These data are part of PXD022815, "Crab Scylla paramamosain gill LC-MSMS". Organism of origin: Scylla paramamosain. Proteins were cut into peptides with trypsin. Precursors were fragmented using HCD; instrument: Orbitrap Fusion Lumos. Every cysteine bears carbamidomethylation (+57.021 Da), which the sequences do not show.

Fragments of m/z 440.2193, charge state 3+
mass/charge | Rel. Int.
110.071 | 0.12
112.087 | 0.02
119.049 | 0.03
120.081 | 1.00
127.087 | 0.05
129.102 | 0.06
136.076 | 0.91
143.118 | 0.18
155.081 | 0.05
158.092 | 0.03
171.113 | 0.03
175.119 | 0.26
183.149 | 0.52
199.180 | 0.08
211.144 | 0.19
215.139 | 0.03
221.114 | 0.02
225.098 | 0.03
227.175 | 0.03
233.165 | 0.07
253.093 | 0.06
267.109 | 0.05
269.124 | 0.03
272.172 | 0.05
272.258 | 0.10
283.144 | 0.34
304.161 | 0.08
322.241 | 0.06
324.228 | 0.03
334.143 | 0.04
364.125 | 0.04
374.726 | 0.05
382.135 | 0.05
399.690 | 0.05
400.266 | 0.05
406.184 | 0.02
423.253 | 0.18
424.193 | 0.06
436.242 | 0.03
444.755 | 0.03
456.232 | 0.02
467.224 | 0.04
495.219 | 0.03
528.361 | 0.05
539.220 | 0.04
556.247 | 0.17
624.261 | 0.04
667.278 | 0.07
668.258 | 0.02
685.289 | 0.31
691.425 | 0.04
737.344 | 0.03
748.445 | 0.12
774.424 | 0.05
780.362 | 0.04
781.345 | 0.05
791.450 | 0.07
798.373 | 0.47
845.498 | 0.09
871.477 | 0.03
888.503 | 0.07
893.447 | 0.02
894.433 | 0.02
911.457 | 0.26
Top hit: FYPLLEDHER (almost certain)
Modifications: none; Theoretical neutral mass: 1317.6354 Da; Mass error: +0.5 ppm; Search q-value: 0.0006; Source protein: 3-beta hydroxysteroid dehydrogenase/isomerase domain-containing protein (O3P69_000563, A0AAW0UWJ0); Protein positions: 355-364; Measured neutral mass: 1317.636 Da; Residues whose order the peaks leave open: F1-P3
Annotated peaks: y1 at 175.12; y2 at 304.16; y3++ at 221.11; y4 at 556.25; y5 at 685.29; y6 at 798.37; y6++ at 399.69; y7 at 911.46; y7++ at 456.23; y1-NH3 at 158.09; y3-NH3 at 424.19; y4-NH3 at 539.22; y5-H2O at 667.28; y5-NH3 at 668.26; y5-H2O++ at 334.14; y6-H2O at 780.36; y6-NH3 at 781.35; y7-H2O at 893.45; y7-NH3 at 894.43; a2 at 283.14; int PL-CO at 183.15; int LL-CO at 199.18; int PL at 211.14; int DH-CO at 225.10; int LL at 227.18; int DH at 253.09; int HE at 267.11; int PLL at 324.23; int EDH-H2O at 364.13; int EDH at 382.14; int LEDH at 495.22; imm. H at 110.07; imm. R-NH3 at 112.09; imm. F at 120.08; imm. Y at 136.08